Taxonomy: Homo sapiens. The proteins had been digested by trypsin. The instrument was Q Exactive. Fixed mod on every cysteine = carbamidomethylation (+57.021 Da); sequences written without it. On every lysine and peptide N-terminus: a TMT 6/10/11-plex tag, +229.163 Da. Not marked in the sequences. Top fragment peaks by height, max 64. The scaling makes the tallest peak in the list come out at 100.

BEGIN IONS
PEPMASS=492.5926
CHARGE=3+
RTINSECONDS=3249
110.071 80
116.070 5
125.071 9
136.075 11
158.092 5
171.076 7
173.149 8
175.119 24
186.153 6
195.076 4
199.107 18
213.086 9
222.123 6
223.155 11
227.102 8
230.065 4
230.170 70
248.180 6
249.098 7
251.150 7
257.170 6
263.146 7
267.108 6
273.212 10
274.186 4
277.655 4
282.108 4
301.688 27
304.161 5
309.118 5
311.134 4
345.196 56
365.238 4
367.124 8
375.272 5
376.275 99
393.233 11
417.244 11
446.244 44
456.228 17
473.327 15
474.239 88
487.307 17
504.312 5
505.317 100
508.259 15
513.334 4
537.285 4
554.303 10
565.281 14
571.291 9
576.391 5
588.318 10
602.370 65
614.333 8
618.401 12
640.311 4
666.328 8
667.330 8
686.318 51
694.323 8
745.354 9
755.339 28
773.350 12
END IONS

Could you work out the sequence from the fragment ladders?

Charge 3+ and m/z 492.5926 put the neutral mass of the precursor at 1474.756 Da.

The y ladder begins at 19.018 (water plus a proton) and is read from the C-terminus:
y1 376.275: +357.257 = K(+229.16)
y2 505.317: +129.042 = E
y3 602.370: +97.053 = P
Subtract the last y ion from the whole peptide (MH+): 873.39 = a stretch that the mass alone does not identify

b series, read from the N-terminus, beginning at a proton (1.007):
b1 345.196: +344.189 = D with the terminal +229.16
b2 474.239: +129.043 = E
b3 571.291: +97.052 = P
b4 686.318: +115.027 = a gap consistent with D
b5 773.350: +87.032 = S

The complement of y 602.370 lies 101.05 from b 773.350: T

Together the steps give DEP{115.027}STPEK, with each open stretch written as its mass.

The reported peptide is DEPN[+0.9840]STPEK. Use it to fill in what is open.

- N[+0.9840]: calculated 115.027, observed 115.027
Total: 1474.756 Da calculated, 1474.756 Da from the precursor.

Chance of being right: 99%
Fragment matches:
  376.28 y1
  505.32 y2
  602.37 y3
  301.69 y3++
  345.20 b1
  474.24 b2
  571.29 b3
  686.32 b4
  773.35 b5
  487.31 y2-H2O
  456.23 b2-H2O
  755.34 b5-H2O
  446.24 a2
  745.35 a5
  199.11 TP internal
  213.09 PN[+0.9840] internal
  227.10 EP internal
  230.17 whole tag